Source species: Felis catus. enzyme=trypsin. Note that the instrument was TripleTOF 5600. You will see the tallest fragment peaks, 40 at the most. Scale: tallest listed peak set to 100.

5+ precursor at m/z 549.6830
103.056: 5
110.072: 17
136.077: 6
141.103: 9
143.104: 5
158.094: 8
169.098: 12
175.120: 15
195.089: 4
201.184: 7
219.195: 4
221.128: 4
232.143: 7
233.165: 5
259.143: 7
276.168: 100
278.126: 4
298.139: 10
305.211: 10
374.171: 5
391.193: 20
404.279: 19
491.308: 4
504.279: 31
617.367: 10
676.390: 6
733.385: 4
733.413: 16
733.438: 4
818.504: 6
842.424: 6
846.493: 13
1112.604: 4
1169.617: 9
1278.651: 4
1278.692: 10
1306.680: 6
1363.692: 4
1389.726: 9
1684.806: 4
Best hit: (+304.21)-VSGQGLHEGHTFEPAEFIIDTR
Probability correct: 99%
PTMs: an iTRAQ 8-plex tag on the N-terminus
Elemental formula: C115[13C]7H186N33[15N]O38
Calculated mass: 2743.3872 Da
Precursor error: -3.1 ppm
Protein: Calponin-homology (CH) domain-containing protein (FLNA, A0ABI7VSR4)
Location: 2052-2073
Precursor neutral mass: 2743.379 Da
Order taken from the database: G3-Q4, H7-E8, T11-E13, P14-F17
Labelled peaks:
175.120  y1
276.168  y2
391.193  y3
504.279  y4
617.367  y5
404.279  b1
491.308  b2
676.390  b4
733.413  b5
846.493  b6
1112.604  b8
1169.617  b9
1306.680  b10
842.424  b13^2+
158.094  y1-NH3
259.143  y2-NH3
374.171  y3-NH3
1389.726  b11-H2O
818.504  a6
1278.692  a10
141.103  int(PA-CO)
169.098  int(PA)
195.089  int(GH)
298.139  int(EPA)
110.072  immonium H
305.211  whole tag